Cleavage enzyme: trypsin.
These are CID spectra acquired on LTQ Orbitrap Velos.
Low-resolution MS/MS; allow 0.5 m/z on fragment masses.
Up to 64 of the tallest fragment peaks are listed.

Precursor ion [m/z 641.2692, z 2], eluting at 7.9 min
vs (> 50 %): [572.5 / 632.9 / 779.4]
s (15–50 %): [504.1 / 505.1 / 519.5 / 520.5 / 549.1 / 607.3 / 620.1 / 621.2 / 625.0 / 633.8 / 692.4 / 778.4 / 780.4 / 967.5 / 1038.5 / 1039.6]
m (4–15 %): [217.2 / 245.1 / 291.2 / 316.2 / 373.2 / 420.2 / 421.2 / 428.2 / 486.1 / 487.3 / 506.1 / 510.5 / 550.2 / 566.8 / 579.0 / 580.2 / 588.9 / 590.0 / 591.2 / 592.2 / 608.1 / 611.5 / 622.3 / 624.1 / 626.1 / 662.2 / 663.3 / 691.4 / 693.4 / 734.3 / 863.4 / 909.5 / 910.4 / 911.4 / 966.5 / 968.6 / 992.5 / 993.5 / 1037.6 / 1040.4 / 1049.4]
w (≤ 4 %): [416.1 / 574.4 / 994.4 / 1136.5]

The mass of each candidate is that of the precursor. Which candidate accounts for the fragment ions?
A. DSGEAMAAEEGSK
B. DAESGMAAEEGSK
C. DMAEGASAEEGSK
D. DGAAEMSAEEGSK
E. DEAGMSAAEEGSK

The answer is DEAGMSAAEEGSK, option E. The matched b and y ions number 7 for A, 9 for B, 7 for C, 8 for D and 16 for E.

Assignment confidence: 99%
Interpreted peaks: [(245.1, "b2"), (291.2, "y3"), (316.2, "b3"), (373.2, "b4"), (420.2, "y4"), (486.1, "b5-H2O"), (504.1, "b5"), (519.5, "y11++"), (549.1, "y5"), (591.2, "b6"), (620.1, "y6"), (662.2, "b7"), (691.4, "y7"), (778.4, "y8"), (909.5, "y9"), (966.5, "y10"), (1037.6, "y11")]